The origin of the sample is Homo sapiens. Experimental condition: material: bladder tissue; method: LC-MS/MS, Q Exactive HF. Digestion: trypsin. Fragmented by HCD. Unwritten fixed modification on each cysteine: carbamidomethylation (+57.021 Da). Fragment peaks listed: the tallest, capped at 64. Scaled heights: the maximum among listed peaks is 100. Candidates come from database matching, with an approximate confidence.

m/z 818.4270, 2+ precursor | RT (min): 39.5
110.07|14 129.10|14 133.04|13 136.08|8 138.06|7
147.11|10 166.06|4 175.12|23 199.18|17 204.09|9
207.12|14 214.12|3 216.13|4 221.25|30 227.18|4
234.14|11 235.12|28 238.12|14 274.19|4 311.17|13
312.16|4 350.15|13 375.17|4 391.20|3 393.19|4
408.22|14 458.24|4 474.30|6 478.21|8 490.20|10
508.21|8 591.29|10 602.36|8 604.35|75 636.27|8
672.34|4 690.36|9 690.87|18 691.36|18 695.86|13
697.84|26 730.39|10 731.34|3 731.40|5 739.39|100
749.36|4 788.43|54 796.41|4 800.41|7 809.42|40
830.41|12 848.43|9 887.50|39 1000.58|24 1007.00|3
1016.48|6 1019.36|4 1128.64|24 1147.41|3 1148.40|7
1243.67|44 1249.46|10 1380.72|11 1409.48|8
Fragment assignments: 739.39: y13++, 788.43: y7, 1243.67: y11, 809.42: parent-H2O++, 887.50: y8, 235.12: internal PH, 1000.58: y9, 1128.64: y10, 175.12: y1, 691.36: y12++ M+1, 690.87: y12++, 110.07: imm(H), 207.12: internal PH-CO, 238.12: b3-H2O, 350.15: internal PHD, 830.41: b8-H2O, 1380.72: y12, 730.39: y13-H2O++, 591.29: internal PHDQL, 490.20: b5-H2O, 848.43: b8, 690.36: internal PHDQLV, 478.21: internal PHDQ, 508.21: b5, 636.27: b6, 602.36: y5, 1016.48: b10-H2O, 474.30: y4, 731.40: y6, 393.19: b4, 375.17: b4-H2O, 274.19: y2, 749.36: b7
Candidate peptides:
1. GTPHDQLVGEQTVVR, probability 99%
Molecular formula: C69H114N22O24
Calculated monoisotopic mass: 1634.8376 Da
Precursor error: +1.1 ppm
Bond coverage: 12 of 14
Protein: Myotubularin-related protein 13 (SBF2, Q86WG5)
Organism: Homo sapiens
Order not fixed by the main ion series: G1-T2, T12-V13